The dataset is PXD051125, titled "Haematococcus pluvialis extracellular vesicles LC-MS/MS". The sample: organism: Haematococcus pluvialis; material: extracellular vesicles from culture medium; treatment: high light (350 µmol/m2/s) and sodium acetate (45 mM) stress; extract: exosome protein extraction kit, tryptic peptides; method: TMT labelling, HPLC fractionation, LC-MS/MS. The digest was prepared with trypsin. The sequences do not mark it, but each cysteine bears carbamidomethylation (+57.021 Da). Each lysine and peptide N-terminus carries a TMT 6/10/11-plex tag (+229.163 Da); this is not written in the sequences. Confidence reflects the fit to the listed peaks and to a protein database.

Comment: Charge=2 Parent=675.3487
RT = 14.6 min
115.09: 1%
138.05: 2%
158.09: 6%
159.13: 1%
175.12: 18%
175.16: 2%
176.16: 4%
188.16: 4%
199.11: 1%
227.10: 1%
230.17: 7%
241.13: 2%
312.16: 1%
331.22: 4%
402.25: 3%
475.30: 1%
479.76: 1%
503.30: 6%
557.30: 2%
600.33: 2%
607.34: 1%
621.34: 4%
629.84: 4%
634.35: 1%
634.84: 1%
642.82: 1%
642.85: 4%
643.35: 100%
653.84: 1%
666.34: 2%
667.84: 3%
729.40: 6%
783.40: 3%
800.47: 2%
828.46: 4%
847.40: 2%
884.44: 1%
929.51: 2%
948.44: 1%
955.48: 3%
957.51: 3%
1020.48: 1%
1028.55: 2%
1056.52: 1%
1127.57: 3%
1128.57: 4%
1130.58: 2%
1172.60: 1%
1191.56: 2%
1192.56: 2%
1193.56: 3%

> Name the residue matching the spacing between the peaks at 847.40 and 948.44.
The difference is 101.04, which corresponds to threonine (T), residue mass 101.05.

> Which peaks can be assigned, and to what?
643.35 -> precursor-CH4SO 2+ | 175.12 -> y1 | 230.17 -> intact tag | 503.30 -> b3 | 158.09 -> y1-NH3 | 729.40 -> b5 | 828.46 -> b6 | 331.22 -> b1 | 957.51 -> b7 | 783.40 -> y7-CH4SO | 402.25 -> b2 | 955.48 -> y9-CH4SO | 666.34 -> precursor-H2O 2+ | 847.40 -> y7 | 800.47 -> a6 | 929.51 -> a7 | 1028.55 -> b8 | 557.30 -> y5-CH4SO | 475.30 -> a3 | 884.44 -> y8-CH4SO | 948.44 -> y8

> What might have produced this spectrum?
TATPEVEAM[Oxidation]R
Confidence in the match: very high